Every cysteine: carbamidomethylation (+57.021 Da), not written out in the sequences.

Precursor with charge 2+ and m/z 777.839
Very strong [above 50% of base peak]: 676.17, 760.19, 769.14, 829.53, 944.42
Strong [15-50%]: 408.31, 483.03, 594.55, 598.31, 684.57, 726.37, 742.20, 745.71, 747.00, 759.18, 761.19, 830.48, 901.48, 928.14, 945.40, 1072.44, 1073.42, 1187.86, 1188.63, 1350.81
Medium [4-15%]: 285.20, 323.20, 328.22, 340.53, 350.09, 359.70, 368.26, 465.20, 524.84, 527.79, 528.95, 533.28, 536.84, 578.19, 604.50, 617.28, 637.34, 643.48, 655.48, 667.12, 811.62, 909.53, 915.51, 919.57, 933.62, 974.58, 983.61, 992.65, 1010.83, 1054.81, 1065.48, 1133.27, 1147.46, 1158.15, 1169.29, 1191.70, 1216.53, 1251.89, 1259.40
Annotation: 408.31 y(4)+ | 598.31 y(5)+ +W[Trp->Kynurenin] | 655.48 y(6)+ +G | 742.20 y(7)+ +S | 829.53 y(8)+ +S | 944.42 y(9)+ +D | 1072.44 y(10)+ +K | 536.84 y(10)++ | 594.55 y(11)++ +D | 1350.81 y(12)+ +Y | 676.17 y(12)++ | 368.26 b(3)+ +GFY | 483.03 b(4)+ +D | 726.37 b(6)+ +KD | 1147.46 b(10)+ | 637.34 y(6)-H2O+ | 350.09 b(3)-H2O+ | 465.20 b(4)-H2O+ | 1216.53 b(11)-H2O+ | 769.14 precursor-H2O++ | 830.48 y(8)+ iso1 | 945.40 y(9)+ iso1
Top hit: GFYDKDSSGW[Trp->Kynurenin]SSSK
Estimated probability: 0.90
Modified residues: oxidation to kynurenine on W10 | Calculated monoisotopic mass: 1553.6634 Da | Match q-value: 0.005 | Protein's organism: Homo sapiens | Order taken from the database: G1-F2, S11-K14

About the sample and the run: Taxon: Homo sapiens. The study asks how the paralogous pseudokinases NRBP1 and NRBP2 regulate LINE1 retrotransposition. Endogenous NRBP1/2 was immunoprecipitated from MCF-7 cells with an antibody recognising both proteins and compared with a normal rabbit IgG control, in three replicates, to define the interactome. The sample: strain: MCF-7; material: cells; extract: immunoprecipitate, in-gel trypsin digest. Enzyme used for proteolysis: trypsin. MS2 resolution: low (0.5 m/z tolerance).